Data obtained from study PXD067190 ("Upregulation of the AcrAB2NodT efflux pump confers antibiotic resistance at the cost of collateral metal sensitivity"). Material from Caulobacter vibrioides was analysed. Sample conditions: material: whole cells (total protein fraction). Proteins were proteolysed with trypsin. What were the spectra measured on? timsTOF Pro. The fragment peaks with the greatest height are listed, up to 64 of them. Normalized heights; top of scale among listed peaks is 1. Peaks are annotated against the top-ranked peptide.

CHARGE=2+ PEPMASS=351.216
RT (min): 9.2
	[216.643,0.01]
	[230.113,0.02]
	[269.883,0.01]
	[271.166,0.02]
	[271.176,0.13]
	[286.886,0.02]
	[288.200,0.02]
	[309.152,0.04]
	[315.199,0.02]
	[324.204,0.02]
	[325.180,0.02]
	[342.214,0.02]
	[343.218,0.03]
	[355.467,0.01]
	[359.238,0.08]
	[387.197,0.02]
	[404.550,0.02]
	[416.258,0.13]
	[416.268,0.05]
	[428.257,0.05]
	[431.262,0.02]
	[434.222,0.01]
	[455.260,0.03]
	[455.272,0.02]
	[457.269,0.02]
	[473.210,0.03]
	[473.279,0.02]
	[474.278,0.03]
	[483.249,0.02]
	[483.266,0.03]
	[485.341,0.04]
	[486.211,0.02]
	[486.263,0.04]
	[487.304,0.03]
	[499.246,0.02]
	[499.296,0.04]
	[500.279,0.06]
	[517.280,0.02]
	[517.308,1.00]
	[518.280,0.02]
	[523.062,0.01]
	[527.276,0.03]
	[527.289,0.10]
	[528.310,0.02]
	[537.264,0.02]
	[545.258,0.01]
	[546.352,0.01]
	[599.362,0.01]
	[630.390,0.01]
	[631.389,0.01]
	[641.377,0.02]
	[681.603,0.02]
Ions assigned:
288.200 y2
359.238 y3
416.258 y4
517.308 y5
630.390 y6
271.176 y2-17
499.296 y5-18
500.279 y5-17
325.180 b4-18
342.214 parent-18^2+
230.113 TGA internal
Candidates:
  AITGAIR	very high, 99%
Molecular formula: C30H56N10O9; Calculated monoisotopic mass: 700.4232 Da; Explained intensity: 60%; Protein match: Fructose-1,6-bisphosphate aldolase (CC_3250, Q9A3F4); Location: 283-289; Species: Caulobacter vibrioides; Neutral mass: 700.417 Da; Specificity: one end was not made by the enzyme; Residues whose order the peaks leave open: I6-R7